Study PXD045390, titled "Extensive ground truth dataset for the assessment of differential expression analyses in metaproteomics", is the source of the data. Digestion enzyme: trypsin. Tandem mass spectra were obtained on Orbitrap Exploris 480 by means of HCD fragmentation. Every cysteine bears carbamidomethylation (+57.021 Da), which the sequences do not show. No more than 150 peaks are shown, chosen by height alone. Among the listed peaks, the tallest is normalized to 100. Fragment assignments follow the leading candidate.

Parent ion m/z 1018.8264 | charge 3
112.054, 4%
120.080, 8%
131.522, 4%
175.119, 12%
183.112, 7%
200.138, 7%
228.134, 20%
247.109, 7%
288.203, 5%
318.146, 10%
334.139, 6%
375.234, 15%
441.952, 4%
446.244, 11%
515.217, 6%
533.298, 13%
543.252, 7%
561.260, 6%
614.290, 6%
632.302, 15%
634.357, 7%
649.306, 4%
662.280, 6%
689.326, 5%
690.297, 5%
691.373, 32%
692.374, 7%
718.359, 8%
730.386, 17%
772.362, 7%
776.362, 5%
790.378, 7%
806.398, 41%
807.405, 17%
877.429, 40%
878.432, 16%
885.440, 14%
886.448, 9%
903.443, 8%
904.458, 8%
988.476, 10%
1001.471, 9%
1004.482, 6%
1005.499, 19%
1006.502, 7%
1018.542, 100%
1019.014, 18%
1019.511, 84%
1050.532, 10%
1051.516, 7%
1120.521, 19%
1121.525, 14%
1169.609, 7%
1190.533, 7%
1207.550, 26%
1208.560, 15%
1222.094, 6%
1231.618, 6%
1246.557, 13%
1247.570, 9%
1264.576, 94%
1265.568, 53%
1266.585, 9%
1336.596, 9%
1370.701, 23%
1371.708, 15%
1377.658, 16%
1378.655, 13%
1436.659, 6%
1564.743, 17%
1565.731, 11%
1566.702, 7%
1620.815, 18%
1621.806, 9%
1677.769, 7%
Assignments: 175.119 -> y1 | 288.203 -> y2 | 375.234 -> y3 | 533.298 -> y5 | 634.357 -> y6 | 691.373 -> y7 | 806.398 -> y8 | 877.429 -> y9 | 1005.499 -> y10 | 1120.521 -> y11 | 1207.550 -> y12 | 1264.576 -> y13 | 1377.658 -> y14 | 228.134 -> b3 | 446.244 -> b5 | 561.260 -> b6 | 632.302 -> b7 | 689.326 -> b8 | 790.378 -> b9 | 903.443 -> b10 | 1050.532 -> b11 | 1336.596 -> b14 | 1564.743 -> b16 | 988.476 -> y10-NH3 | 1190.533 -> y12-NH3 | 1246.557 -> y13-H2O | 543.252 -> b6-H2O | 614.290 -> b7-H2O | 772.362 -> b9-H2O | 885.440 -> b10-H2O | 200.138 -> a3 | 334.139 -> int FAD | 120.080 -> immonium F | 692.374 -> y7 isotope | 807.405 -> y8 isotope | 878.432 -> y9 isotope | 886.448 -> b10-H2O isotope | 1006.502 -> y10 isotope | 1121.525 -> y11 isotope | 1208.560 -> y12 isotope | 1247.570 -> y13-H2O isotope | 1378.655 -> y14 isotope
Matches:
* GAVFADAGTLFGNDVELLGSDQADGTSASLR, near certain, 99%
PTMs: none
Theoretical neutral mass: 3053.4578 Da
Mass error: -0.1 ppm
Intensity explained: 56%
Bond coverage: 23 of 30
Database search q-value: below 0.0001
Precursor neutral mass: 3053.457 Da
Order taken from the database: G1-V3, F4-A5, G12-D14, V15-E16, S27-A28